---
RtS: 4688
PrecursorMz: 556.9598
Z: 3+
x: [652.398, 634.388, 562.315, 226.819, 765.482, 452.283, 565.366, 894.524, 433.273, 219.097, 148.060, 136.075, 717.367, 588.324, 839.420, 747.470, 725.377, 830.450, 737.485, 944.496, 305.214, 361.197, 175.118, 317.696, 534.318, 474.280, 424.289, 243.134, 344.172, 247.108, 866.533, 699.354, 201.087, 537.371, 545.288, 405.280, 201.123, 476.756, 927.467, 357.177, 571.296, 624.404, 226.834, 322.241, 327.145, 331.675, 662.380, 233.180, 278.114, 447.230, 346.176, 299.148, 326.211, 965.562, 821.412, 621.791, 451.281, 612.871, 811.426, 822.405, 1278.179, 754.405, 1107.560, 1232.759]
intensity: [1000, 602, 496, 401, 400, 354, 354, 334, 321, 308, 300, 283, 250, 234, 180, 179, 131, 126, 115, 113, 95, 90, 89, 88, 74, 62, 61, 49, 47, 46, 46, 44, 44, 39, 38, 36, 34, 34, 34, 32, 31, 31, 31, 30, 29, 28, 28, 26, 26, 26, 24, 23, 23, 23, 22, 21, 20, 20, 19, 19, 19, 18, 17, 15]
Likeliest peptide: [+304.2071]-QEYNLENLWR
Estimated confidence: very high
Modified residues: a TMTpro tag on the N-terminus
Molecular formula: C69[13C]7H114N18[15N]2O22
Theoretical neutral mass: 1667.8592 Da
Precursor mass error: -1.0 ppm
Bonds covered: 9 of 9
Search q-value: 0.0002
Source protein: Multifunctional fusion protein (rsfS, Q6MGS6)
Taxon: Bdellovibrio bacteriovorus
Annotated peaks: immonium Y = 136.075 | y1 = 175.118 | whole tag = 305.214 | y2-NH3 = 344.172 | int NLE = 357.177 | y2 = 361.197 | a1 = 405.280 | b1 = 433.273 | y3 = 474.280 | a2 = 534.318 | b2-NH3 = 545.288 | b2 = 562.315 | y4-NH3 = 571.296 | y4 = 588.324 | y5-H2O = 699.354 | y5 = 717.367 | b3 = 725.377 | a4 = 811.426 | b4-H2O = 821.412 | y6 = 830.450 | b4 = 839.420 | y7-NH3 = 927.467 | y7 = 944.496 | y8 = 1107.560
Probably co-isolated: [+304.2071]-FISIEAE (2+), giving y1 = 148.060 | y2 = 219.097 | b2 = 565.366 | b3 = 652.398 | b4 = 765.482 | b5 = 894.524 | b6 = 965.562

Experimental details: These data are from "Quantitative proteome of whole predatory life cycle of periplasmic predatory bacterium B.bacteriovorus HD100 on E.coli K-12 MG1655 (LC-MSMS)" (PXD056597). The specimen is from Bdellovibrio bacteriovorus HD100. Sample details: strain: HD100 and K-12 MG1655; material: cell pellet; genotype: wild type; medium: Ca/HEPES buffer. Proteolytic enzyme: trypsin. The spectra were recorded on Orbitrap Fusion Lumos.